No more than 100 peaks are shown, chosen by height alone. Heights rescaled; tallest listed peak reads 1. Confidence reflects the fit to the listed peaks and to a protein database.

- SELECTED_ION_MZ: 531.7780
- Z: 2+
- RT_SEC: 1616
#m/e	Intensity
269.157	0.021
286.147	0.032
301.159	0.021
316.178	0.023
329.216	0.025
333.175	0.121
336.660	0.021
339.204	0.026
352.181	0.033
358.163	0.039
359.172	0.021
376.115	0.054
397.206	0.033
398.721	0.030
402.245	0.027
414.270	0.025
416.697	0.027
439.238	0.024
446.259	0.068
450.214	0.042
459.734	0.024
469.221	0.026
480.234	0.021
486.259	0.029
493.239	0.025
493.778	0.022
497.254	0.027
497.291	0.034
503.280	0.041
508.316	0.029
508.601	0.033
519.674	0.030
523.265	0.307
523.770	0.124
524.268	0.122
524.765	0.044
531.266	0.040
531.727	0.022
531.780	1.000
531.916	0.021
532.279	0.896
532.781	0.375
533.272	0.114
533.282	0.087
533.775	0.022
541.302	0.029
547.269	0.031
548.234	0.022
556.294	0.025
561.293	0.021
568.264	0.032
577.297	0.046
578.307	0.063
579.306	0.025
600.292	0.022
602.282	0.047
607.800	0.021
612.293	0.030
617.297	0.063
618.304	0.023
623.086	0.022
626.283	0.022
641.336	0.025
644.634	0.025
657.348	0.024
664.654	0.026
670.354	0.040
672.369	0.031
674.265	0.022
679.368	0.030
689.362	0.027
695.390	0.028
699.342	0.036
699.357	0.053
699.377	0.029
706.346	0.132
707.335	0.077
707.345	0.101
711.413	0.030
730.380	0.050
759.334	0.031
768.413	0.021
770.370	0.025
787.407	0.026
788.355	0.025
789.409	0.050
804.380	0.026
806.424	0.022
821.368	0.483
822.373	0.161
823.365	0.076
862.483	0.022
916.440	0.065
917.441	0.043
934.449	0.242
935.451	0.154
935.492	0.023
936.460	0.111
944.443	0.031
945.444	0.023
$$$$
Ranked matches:
1) KIDEMLGEK (prob. 99%)
Formula: C45H79N11O16S
Monoisotopic mass: 1061.5427 Da
Explained intensity: 71%
Bond coverage: 8 of 8
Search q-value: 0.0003
Peaks accounted for:
329.216	a3
333.175	y3
339.204	b3-H2O
358.163	int(IDE)
376.115	int(DEM)
446.259	y4
450.214	b8-NH3²⁺
469.221	b4-NH3
486.259	b4
523.265	precursor-NH3²⁺
523.770	precursor-NH3²⁺ iso1
524.268	precursor-NH3²⁺ iso2
524.765	precursor-NH3²⁺ iso3
531.780	precursor²⁺
532.279	precursor²⁺ iso1
532.781	precursor²⁺ iso2
533.282	precursor²⁺ iso3
577.297	y5
617.297	b5
618.304	b5 iso1
706.346	y6
707.345	y6 iso1
730.380	b6
770.370	b7-NH3
787.407	b7
821.368	y7
822.373	y7 iso1
916.440	b8
917.441	b8 iso1
934.449	y8
935.451	y8 iso1
936.460	y8 iso2

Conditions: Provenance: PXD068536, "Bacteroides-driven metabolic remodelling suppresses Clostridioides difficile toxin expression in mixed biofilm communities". The sample originates from Phocaeicola dorei CL02T00C15. The study asks how Bacteroides species change Clostridioides difficile toxin expression in mixed biofilms. Proteomics compares Phocaeicola (Bacteroides) dorei biofilms grown alone with biofilms co-cultured with C. difficile, three biological replicates each. Recorded for this sample: strain: CL02T00C15; medium: SAB+ broth. Protease for the digest: trypsin. Measurements were performed with timsTOF Pro as the instrument.